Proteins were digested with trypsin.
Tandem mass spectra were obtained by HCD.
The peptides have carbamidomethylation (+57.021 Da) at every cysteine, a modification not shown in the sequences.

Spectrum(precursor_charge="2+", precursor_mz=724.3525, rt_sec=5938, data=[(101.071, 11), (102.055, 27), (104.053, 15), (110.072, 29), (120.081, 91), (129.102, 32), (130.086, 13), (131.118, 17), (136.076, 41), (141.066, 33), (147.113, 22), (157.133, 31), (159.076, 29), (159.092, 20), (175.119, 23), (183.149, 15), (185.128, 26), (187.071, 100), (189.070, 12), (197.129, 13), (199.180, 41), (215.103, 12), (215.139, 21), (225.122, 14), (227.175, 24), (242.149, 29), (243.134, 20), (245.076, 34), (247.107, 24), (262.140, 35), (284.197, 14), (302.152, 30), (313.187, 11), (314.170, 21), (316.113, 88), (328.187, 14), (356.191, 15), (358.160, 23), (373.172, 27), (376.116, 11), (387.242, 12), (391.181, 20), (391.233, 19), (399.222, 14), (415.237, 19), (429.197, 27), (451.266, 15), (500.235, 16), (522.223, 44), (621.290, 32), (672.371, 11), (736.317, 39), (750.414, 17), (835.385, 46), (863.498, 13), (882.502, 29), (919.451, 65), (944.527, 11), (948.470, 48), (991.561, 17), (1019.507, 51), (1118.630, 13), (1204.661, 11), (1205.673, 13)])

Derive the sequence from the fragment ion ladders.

The uncharged mass of the precursor at m/z 724.3525 (2+) is 1446.690 Da.

y series, C-terminal end first, starting from the mass of water plus a proton (19.018):
y1 147.113: +128.095 = K
y2 262.140: +115.027 = D
y3 391.181: +129.041 = E
y4 522.223: +131.042 = M
y5 621.290: +99.067 = V
y6 736.317: +115.027 = D
y7 835.385: +99.068 = V
y8 948.470: +113.085 = L/I
y9 1019.507: +71.037 = A
The gap from the last y ion to the whole peptide (MH+) is 428.19, which corresponds to an unassigned stretch

b ladder, starting at 1.007 for a proton, read from the N-terminus:
b(n) 187.071: +186.064 = a gap that could be W, or A + D, or E + G
b(n) 316.113: +129.042 = E
b(n) 429.197: +113.084 = L/I
b(n) 500.235: +71.038 = A

These steps get as far as <186.064>ELALVDVMEDK, leaving the gaps open. Read L as L or I.

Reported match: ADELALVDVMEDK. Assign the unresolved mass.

Gap 186.064 -> AD (186.064)
Total: 1446.691 Da calculated, 1446.690 Da from the precursor.

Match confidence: 0.99
Identified fragments:
mz,ion
102.055,Imm-E
104.053,Imm-M
129.102,y1-H2O
130.086,y1-NH3
147.113,y1
159.076,a2
187.071,b2
262.140,y2
284.197,int(ALV)
314.170,int(ELA)
316.113,b3
328.187,int(LVD)
358.160,int(DEL)
373.172,y3-H2O
376.116,int(MED)
391.181,y3
399.222,int(ALVD)
429.197,b4
500.235,b5
522.223,y4
621.290,y5
736.317,y6
835.385,y7
948.470,y8
1019.507,y9